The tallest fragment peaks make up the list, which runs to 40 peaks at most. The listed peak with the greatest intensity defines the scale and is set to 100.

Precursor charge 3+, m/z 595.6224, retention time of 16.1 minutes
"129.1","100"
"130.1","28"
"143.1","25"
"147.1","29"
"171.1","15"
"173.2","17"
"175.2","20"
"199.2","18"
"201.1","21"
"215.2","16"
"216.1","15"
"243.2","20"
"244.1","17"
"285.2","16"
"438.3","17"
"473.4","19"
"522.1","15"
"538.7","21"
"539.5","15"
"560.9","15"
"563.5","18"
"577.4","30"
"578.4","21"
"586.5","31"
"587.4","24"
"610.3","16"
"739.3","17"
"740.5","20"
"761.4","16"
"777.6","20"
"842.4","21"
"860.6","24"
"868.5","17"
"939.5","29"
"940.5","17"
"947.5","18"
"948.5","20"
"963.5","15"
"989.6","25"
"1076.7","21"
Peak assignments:
| m/z | ion |
|---|---|
| 147.1 | y1 |
| 438.3 | y3 |
| 610.3 | y5 |
| 739.3 | y6 |
| 868.5 | y7 |
| 285.2 | b2 |
| 143.1 | b2++ |
| 129.1 | a1 or y1-H2O |
Leading candidate: (cam)-VKDSLTSEEEGDYKK (confidence 70%)
Observed mass: 1783.845 Da

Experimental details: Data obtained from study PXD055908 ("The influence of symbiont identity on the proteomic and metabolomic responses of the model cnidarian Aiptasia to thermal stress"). Sample source (organism): Exaiptasia diaphana. Conditions of this sample: material: host tissue fraction (symbionts removed). Proteolysis was carried out with trypsin. Precursors were fragmented using HCD; instrument: Orbitrap Fusion Lumos. Low-resolution MS/MS; allow 0.5 m/z on fragment masses.